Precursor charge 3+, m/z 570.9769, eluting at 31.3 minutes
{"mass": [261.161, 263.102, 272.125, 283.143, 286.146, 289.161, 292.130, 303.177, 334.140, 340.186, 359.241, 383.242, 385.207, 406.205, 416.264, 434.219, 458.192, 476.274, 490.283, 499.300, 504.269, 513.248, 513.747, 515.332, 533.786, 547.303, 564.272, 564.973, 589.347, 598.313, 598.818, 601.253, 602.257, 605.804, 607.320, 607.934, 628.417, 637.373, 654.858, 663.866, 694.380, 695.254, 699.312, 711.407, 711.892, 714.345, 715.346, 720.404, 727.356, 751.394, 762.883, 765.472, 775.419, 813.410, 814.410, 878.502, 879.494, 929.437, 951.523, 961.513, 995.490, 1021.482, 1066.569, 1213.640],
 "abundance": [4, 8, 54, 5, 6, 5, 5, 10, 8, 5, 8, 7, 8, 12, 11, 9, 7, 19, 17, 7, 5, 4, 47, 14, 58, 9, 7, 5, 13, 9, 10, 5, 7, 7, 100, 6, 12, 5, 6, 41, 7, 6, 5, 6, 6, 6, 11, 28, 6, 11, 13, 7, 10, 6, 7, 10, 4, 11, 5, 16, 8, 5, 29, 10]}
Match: DGVLLFN[Deamidated]GEHIVLQR
Confidence: near certain, 99%
Alternatives: -
Molecular formula: C77H123N21O23; Precursor error: -0.7 ppm; Intensity explained: 59%; Bond coverage: 10 of 14; Protein: Uncharacterized protein (HNV28_34365, A0A7Y4IQ39); Position in protein: 99-113; Taxon: Myxococcus xanthus; Measured neutral mass: 1709.909 Da
Interpreted peaks: int(LF) = 261.161, int(FN[Deamidated]) = 263.102, b3 = 272.125, y2-NH3 = 286.146, y2 = 303.177, y6^2 = 383.242, b4 = 385.207, y3 = 416.264, y8^2 = 476.274, y4 = 515.332, y9^2 = 533.786, prec-H2O^3 = 564.973, y10-H2O^2 = 598.313, y10-NH3^2 = 598.818, y10^2 = 607.320, y5 = 628.417, y11-H2O^2 = 654.858, y11^2 = 663.866, y12-H2O^2 = 711.407, y12-NH3^2 = 711.892, y12^2 = 720.404, y6 = 765.472, b9-NH3 = 929.437, y8 = 951.523, y9 = 1066.569, y10 = 1213.640

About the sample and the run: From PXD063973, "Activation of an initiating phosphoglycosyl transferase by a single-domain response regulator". The biological material was derived from Myxococcus xanthus DK 1622. Conditions of this sample: strain: DK1622 background; material: cells. Protein cleavage by trypsin. Peptides were fragmented with HCD and the spectra were recorded on Orbitrap Exploris 480.